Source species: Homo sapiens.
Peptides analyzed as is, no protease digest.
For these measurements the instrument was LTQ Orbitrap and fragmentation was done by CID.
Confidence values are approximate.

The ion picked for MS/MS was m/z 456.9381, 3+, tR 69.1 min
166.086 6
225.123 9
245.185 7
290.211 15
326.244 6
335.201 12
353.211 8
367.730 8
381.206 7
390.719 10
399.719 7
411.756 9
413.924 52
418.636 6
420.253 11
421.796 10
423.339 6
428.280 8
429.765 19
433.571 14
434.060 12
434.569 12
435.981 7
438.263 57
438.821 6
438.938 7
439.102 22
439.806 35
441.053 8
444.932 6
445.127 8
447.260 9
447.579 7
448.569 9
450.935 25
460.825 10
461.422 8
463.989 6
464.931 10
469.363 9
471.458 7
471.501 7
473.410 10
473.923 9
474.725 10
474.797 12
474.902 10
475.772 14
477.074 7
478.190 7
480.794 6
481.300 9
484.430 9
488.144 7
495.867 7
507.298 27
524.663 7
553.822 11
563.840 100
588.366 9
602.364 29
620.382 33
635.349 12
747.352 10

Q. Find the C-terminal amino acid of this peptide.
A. Phenylalanine, F.

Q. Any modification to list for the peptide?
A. Yes, this peptide has acetylation on the N-terminus.

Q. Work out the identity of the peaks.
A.
166.09  y1 +F
635.35  y5
507.30  y8²⁺ +KIH
563.84  y9²⁺ +L
620.38  y10²⁺ +I
413.92  y10³⁺
367.73  b6²⁺
481.30  b8²⁺ +AR
602.36  b10²⁺ +EI
225.12  b2-H2O
450.94  precursor-H2O³⁺

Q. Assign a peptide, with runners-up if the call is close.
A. [+42.0106]-SILKIHAREIF
Confidence: confident